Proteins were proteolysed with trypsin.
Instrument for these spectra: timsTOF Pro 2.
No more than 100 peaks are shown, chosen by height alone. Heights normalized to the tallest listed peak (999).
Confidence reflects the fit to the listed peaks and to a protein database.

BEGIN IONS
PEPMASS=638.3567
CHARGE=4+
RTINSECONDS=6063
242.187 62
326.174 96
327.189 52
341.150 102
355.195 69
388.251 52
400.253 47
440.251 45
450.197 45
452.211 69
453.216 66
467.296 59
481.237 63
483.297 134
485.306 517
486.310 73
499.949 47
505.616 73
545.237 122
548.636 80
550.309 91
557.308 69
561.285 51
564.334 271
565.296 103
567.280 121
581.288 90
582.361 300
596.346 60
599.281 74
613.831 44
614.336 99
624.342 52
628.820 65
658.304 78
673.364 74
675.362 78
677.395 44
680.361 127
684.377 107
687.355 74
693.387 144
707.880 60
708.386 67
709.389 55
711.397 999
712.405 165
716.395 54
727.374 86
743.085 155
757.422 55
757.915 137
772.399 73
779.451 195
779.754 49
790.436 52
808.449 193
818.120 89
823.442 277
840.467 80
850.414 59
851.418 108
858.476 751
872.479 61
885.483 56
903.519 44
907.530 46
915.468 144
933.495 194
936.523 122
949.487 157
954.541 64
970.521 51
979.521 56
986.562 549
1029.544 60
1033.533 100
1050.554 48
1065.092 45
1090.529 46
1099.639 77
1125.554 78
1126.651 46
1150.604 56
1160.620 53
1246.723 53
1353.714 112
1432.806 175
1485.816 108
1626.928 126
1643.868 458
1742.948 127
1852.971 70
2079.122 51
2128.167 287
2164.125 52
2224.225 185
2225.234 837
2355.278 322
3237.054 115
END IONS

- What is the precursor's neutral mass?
  (m/z − 1.00728) × 4 = 2549.398 Da.

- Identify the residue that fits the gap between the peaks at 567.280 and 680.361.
  Spacing 113.081 -> leucine or isoleucine (L/I), residue mass 113.084.

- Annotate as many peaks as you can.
  242.19	y2-H2O
326.17	b3
355.20	int(PGSI)
388.25	y4
440.25	int(KVPD)
452.21	int(PEPGA)
485.31	y5
486.31	int(IKFP)
545.24	int(PDQGF)
548.64	y15+++
565.30	int(PEPGAI)
567.28	b6
581.29	int(PEPGSI)
582.36	int(PGSIKV)
596.35	y6-H2O
624.34	b12++
680.36	b7
693.39	y7-H2O
707.88	y13-NH3++
708.39	y13-NH3++ 13C
711.40	y7
712.41	y7 13C
716.40	y13++
790.44	b8-H2O
808.45	b8
840.47	y8-H2O
858.48	y8
907.53	b9
986.56	y9
1033.53	b19++
1099.64	y10
1246.72	y11
1643.87	y15
1742.95	y16
2128.17	y20
2225.23	y21

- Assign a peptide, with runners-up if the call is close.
  VPEPGSIKVPDQGFIKFPEPGAIK, 99%

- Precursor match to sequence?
  The expected m/z is 638.3546, making the error +3.3 ppm.